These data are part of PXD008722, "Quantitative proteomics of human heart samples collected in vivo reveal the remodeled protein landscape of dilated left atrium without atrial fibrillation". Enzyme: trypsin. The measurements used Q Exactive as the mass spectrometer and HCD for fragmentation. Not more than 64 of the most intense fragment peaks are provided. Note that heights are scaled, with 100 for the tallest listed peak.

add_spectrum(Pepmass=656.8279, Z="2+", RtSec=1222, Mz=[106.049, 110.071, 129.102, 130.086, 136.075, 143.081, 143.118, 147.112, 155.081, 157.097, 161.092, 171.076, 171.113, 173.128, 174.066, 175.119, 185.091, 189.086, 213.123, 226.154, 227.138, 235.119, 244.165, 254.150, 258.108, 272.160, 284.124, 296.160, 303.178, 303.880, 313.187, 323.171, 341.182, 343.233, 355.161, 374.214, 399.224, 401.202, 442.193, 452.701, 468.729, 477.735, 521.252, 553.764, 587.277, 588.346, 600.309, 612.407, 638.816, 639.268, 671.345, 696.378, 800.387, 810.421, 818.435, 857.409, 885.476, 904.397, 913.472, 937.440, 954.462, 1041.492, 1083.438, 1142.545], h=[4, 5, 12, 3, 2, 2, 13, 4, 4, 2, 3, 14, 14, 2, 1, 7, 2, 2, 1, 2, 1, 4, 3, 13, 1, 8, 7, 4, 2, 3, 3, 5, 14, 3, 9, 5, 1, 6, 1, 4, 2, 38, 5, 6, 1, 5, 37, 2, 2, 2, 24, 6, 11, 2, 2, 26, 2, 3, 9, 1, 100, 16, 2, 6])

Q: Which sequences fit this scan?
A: GLTSPGEAPEAGAR (very high, 99%)

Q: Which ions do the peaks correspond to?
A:
954.462: y10
477.735: y10^2
600.309: y6
857.409: y9
671.345: y7
1041.492: y11
171.076: int. TS-H2O
341.182: b4-H2O
171.113: b2
254.150: b3-H2O
143.118: a2
800.387: y8
355.161: int. PGEA
272.160: b3
175.119: y1
284.124: int. PGE
1142.545: y12
521.252: y11^2
374.214: y4
155.081: int. PG
244.165: a3
161.092: int. TS-CO
157.097: int. SP-CO
189.086: int. TS
185.091: int. SP
468.729: y10-H2O^2
303.178: y3
258.108: int. GEA
399.224: int. LTSP
937.440: y10-NH3